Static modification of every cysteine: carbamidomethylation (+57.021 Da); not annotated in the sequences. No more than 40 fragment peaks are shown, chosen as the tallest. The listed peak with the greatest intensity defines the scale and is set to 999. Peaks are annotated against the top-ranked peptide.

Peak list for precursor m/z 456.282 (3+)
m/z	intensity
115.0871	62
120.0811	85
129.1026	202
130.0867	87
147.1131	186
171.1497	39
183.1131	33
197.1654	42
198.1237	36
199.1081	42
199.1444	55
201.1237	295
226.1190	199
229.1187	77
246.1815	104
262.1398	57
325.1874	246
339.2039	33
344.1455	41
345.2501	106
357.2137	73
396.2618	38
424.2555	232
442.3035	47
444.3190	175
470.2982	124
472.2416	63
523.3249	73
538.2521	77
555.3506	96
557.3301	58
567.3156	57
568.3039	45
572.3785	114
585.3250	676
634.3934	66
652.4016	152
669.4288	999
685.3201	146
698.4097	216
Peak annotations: 669.4288 is y6, 585.3250 is b5, 201.1237 is LD-CO internal, 325.1874 is PQV internal, 424.2555 is PQVV internal, 698.4097 is b6, 129.1026 is y1-H2O, 226.1190 is PQ internal, 147.1131 is y1, 444.3190 is y4, 652.4016 is y6-NH3, 470.2982 is b4, 572.3785 is y5, 345.2501 is y3, 246.1815 is y2, 555.3506 is y5-NH3, 130.0867 is y1-NH3, 229.1187 is LD internal, 523.3249 is PQVVV internal, 357.2137 is b3, 557.3301 is a5, 567.3156 is b5-H2O, 199.1444 is VV internal, 442.3035 is a4, 568.3039 is b5-NH3, 344.1455 is DID internal, 171.1497 is VV-CO internal, 198.1237 is PQ-CO internal, 339.2039 is b3-H2O
Rank 1: KLDIDLPQVVVK (prob. 99%)
PTMs: none
Formula: C63H111N15O18
Bond coverage: 9 of 11
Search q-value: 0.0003
Protein: UDP-N-acetylmuramoyl-tripeptide--D-alanyl-D-alanine ligase (murF, A0A7H8U9D9)
Protein's organism: Enterobacter cloacae
Precursor neutral mass: 1365.824 Da

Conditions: The sample was taken from Enterobacter cloacae. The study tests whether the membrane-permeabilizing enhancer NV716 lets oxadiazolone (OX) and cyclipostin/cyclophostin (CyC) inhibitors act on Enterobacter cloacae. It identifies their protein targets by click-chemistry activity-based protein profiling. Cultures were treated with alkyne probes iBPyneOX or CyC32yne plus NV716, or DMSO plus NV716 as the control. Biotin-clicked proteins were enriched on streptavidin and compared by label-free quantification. Conditions of this sample: strain: ATCC 23355; material: cell lysate; extract: streptavidin enrichment of click-labelled proteins. Digestion protease: trypsin. Run on Q Exactive Plus. These are deconvoluted peaks, so an ion of higher charge, the precursor included, can appear at its 1+ m/z.